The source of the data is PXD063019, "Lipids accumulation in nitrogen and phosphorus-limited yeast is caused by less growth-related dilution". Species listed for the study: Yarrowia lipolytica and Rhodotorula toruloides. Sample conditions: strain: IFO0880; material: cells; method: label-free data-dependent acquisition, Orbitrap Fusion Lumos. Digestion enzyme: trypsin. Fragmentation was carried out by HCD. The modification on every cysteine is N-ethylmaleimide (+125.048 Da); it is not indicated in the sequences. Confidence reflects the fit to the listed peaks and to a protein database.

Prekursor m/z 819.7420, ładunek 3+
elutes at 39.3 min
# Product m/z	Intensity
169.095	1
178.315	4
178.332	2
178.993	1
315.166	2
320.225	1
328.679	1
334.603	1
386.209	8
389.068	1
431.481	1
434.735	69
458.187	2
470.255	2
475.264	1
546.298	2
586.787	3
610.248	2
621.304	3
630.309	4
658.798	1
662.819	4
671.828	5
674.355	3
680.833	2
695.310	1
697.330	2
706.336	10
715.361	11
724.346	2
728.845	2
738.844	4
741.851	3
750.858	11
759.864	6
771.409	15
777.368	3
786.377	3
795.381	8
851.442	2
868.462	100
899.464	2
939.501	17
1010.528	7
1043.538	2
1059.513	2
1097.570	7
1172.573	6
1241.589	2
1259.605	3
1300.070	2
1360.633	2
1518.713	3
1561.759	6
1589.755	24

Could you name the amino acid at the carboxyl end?
Arginine [R].

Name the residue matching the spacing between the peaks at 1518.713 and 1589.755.
The interval measures 71.042 and matches alanine (A), residue mass 71.037.

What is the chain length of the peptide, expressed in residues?
It has 25 residues.

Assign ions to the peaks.
868.462: y9+
434.735: y9++
1589.755: b16+
939.501: y10+
771.409: y8+
750.858: b15-H2O++
795.381: b16++
386.209: y8++
1010.528: y11+
1097.570: y12+
759.864: b15++
1561.759: a16+
1172.573: b11+
671.828: b13-H2O++
630.309: b12++
1518.713: b15+
786.377: b16-H2O++
586.787: b11++
674.355: y7+
1259.605: b12+
621.304: b12-H2O++
680.833: b13++
315.166: b3+
851.442: y9-NH3+
470.255: y10++
1043.538: b10+
1241.589: b12-H2O+
724.346: b14++
458.187: int PSGSE
546.298: y6+
328.679: y7-H2O++
475.264: y5+
169.095: int AP

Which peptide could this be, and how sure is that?
* LSNMLRPSGSESTSAAPPQAAASAR - 99%